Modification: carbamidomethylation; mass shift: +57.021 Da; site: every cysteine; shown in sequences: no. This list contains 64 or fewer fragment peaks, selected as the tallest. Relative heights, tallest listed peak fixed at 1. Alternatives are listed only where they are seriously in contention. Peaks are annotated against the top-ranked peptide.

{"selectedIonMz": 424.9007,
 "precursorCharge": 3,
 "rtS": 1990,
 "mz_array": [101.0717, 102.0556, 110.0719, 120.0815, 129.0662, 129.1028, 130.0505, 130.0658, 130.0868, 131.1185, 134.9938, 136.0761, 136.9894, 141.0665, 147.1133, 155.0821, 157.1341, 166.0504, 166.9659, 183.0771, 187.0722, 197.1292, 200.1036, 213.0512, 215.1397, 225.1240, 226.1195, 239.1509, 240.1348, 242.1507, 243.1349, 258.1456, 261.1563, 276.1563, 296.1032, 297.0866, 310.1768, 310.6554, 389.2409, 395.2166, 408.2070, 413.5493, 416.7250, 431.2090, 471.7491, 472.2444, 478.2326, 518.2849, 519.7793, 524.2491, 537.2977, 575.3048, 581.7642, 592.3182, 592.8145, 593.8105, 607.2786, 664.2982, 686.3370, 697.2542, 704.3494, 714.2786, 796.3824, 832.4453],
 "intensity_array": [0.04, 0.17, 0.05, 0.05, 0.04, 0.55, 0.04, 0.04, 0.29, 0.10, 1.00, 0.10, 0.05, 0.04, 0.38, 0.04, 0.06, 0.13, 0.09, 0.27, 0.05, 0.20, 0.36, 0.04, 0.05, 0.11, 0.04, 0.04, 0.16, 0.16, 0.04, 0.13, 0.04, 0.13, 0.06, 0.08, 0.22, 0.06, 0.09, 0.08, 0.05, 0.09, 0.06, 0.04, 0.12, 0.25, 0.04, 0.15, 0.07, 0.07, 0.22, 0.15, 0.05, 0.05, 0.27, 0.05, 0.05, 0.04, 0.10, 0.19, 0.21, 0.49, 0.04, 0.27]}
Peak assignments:
- 147.1133: y(1) +K
- 276.1563: y(2) +E
- 389.2409: y(3) +L
- 518.2849: y(4) +E
- 575.3048: y(5) +G
- 704.3494: y(6) +E
- 832.4453: y(7) +K
- 416.7250: y(7)++
- 537.2977: y(9)++ +LQ
- 200.1036: b(2) +AQ
- 129.1028: y(1)-H2O
- 130.0868: y(1)-NH3
- 258.1456: y(2)-H2O
- 686.3370: y(6)-H2O
- 471.7491: y(8)-H2O++
- 472.2444: y(8)-NH3++
- 592.3182: y(10)-H2O++
- 592.8145: y(10)-NH3++
- 183.0771: b(2)-NH3
- 187.0722: EG internal
- 215.1397: EL-CO internal
- 225.1240: EL-H2O internal
- 242.1507: QL internal
- 243.1349: EL internal
- 101.0717: Q immonium
- 102.0556: E immonium
Peptide call: AQLQKEGELEK (confidence 99%)
PTMs: none; Monoisotopic mass: 1271.6721 Da; Cleavages seen: 8 of 10; Order taken from the database: A1-Q2, L3-Q4

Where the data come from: Sample origin: Homo sapiens. Proteolysis was carried out with trypsin. Spectra were acquired by HCD fragmentation.